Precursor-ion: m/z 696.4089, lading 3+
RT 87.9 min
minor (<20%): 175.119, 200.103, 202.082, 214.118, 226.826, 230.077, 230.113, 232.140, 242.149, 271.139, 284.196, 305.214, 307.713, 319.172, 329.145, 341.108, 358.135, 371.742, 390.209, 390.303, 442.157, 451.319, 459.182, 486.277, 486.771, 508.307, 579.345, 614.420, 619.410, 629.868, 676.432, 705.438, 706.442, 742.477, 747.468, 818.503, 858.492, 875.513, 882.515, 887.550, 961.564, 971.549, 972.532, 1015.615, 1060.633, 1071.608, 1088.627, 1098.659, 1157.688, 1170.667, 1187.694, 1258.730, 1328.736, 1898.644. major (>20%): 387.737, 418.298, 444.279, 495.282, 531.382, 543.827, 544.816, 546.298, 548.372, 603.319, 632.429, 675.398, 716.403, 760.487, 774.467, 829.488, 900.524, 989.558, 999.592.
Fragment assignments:
* 175.119 = y_1 +R
* 232.140 = y_2 +G
* 319.172 = y_3 +S
* 390.209 = y_4 +A
* 546.298 = y_6 +GV
* 603.319 = y_7 +G
* 716.403 = y_8 +I
* 829.488 = y_9 +I
* 900.524 = y_10 +A
* 999.592 = y_11 +V
* 1098.659 = y_12 +V
* 418.298 = b_1 +[+304.2071]-L
* 531.382 = b_2 +I
* 632.429 = b_3 +T
* 760.487 = b_4 +Q
* 875.513 = b_5 +N[+0.9840]
* 989.558 = b_6 +N
* 1088.627 = b_7 +V
* 1187.694 = b_8 +V
* 1258.730 = b_9 +A
* 882.515 = y_10-H2O
* 614.420 = b_3-H2O
* 742.477 = b_4-H2O
* 858.492 = b_5-NH3
* 971.549 = b_6-H2O
* 972.532 = b_6-NH3
* 1071.608 = b_7-NH3
* 1170.667 = b_8-NH3
* 390.303 = a_1
* 961.564 = a_6
* 1060.633 = a_7
* 202.082 = int N[+0.9840]N-CO
* 214.118 = int NV
* 230.077 = int N[+0.9840]N
* 230.113 = int TQ
* 284.196 = int VAI
* 329.145 = int N[+0.9840]NV
* 358.135 = int QN[+0.9840]N
* 459.182 = int TQN[+0.9840]N
* 305.214 = intact tag
Putative peptide: [+304.2071]-LITQN[+0.9840]NVVAIIGGVASGR
Probability correct: 98%
Could also be: nothing close
PTMs: a TMTpro tag on the N-terminus and deamidation on N5
Formula: C85[13C]7H160N24[15N]2O28
Mass error: -1.1 ppm
Intensity explained: 61%
Backbone bonds with an ion: 16 of 17
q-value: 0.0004
Species: Bdellovibrio bacteriovorus
Order not shown by the fragments: G13-V14

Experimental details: Digestion protease: trypsin. Instrument for these spectra: Orbitrap Fusion Lumos.